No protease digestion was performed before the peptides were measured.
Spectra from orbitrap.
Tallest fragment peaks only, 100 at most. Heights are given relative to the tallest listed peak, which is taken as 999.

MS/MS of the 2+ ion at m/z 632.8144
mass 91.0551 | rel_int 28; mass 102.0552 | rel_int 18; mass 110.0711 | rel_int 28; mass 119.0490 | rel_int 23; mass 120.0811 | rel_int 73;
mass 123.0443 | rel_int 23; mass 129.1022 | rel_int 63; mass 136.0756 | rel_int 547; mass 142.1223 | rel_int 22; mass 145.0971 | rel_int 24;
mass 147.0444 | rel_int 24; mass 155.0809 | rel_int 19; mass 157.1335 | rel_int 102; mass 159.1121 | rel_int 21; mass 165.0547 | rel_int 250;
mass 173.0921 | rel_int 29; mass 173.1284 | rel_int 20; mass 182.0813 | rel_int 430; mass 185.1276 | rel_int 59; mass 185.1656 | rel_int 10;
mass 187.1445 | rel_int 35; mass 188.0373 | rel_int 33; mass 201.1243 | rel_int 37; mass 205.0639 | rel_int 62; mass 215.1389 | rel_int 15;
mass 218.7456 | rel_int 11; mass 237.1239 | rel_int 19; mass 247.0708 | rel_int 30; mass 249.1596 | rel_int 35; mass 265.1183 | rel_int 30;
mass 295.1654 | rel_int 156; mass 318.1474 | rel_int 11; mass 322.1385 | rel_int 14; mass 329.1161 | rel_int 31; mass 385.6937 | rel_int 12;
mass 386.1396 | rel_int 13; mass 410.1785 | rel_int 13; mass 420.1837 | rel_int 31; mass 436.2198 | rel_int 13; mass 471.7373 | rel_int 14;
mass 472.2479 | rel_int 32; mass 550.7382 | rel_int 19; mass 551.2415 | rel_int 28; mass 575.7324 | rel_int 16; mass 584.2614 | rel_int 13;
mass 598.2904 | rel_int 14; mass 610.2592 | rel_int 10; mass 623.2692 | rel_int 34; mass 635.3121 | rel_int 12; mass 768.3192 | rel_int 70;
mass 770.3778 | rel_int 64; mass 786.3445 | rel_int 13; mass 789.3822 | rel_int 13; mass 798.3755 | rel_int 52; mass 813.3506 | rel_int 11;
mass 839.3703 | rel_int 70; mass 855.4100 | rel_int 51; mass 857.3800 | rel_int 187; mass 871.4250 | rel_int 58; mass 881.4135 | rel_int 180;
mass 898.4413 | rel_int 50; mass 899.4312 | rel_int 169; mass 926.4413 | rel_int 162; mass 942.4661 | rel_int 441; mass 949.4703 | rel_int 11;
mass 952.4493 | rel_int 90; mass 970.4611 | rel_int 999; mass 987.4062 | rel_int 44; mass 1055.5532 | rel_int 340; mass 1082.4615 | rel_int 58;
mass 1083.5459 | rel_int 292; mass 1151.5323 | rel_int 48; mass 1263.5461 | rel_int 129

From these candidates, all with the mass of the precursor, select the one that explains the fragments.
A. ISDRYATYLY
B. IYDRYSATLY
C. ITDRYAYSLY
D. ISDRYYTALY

Option D. Ion types: b and y; matched: 9 for A, 6 for B, 6 for C and 11 for D.

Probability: 99%
Fragment matches: 136.0756 imm. Y | 145.0971 int. TA-CO | 155.0809 int. TA-H2O | 157.1335 int. AL-CO | 173.0921 int. TA | 173.1284 a(2)+ | 182.0813 y(1)+ | 185.1276 int. AL | 201.1243 b(2)+ | 237.1239 int. YT-CO | 265.1183 int. YT | 295.1654 y(2)+ | 472.2479 b(4)+ | 635.3121 b(5)+ | 770.3778 a(6)+ | 798.3755 b(6)+ | 871.4250 a(7)+ | 881.4135 b(7)-H2O+ | 899.4312 b(7)+ | 942.4661 a(8)+ | 949.4703 y(7)+ | 952.4493 b(8)-H2O+ | 970.4611 b(8)+ | 1055.5532 a(9)+ | 1083.5459 b(9)+ | 1151.5323 y(9)+